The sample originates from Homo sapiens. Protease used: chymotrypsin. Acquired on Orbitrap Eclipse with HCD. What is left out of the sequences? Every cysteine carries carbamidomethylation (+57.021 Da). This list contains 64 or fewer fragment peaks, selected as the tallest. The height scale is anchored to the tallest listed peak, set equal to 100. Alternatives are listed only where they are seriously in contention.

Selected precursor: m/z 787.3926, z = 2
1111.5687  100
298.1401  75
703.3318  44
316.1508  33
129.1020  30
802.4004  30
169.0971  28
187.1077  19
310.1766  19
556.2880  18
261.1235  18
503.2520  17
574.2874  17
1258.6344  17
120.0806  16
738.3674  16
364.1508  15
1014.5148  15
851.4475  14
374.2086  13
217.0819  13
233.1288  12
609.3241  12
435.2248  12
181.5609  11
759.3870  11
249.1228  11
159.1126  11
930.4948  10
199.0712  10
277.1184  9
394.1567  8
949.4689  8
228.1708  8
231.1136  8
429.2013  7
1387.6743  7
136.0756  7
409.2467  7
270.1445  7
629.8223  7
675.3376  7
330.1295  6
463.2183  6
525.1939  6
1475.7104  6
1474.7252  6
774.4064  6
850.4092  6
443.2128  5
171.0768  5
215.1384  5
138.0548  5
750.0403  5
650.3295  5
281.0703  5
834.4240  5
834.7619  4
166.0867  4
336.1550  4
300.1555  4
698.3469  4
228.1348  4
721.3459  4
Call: VSEFPYIEAEVKY
Confidence: 99%
PTMs: none
Calculated mass: 1572.7712 Da
Precursor mass error: -0.3 ppm
Organism: Homo sapiens
Measured neutral mass: 1572.771 Da
Order not fixed by the main ion series: V1-S2, A9-E10, K12-Y13
Marked peaks:
120.0806: imm(F)
136.0756: imm(Y)
159.1126: a2
169.0971: b2-H2O
187.1077: b2
199.0712: int. SE-H2O
217.0819: int. SE
228.1708: int. VK
233.1288: int. PY-CO
249.1228: int. EF-CO
261.1235: int. PY
277.1184: int. EF
298.1401: b3-H2O
300.1555: int. AEV
310.1766: y2
316.1508: b3
330.1295: int. EAE
364.1508: int. SEF
374.2086: int. PYI
409.2467: y3
429.2013: int. EAEV
435.2248: a4
443.2128: int. IEAE
463.2183: b4
503.2520: int. PYIE
556.2880: y9++
574.2874: int. PYIEA
609.3241: y5
629.8223: y10++
703.3318: int. PYIEAE
721.3459: y6-NH3
738.3674: y6
834.4240: y7-NH3
851.4475: y7
1014.5148: y8
1111.5687: y9
1258.6344: y10
1387.6743: y11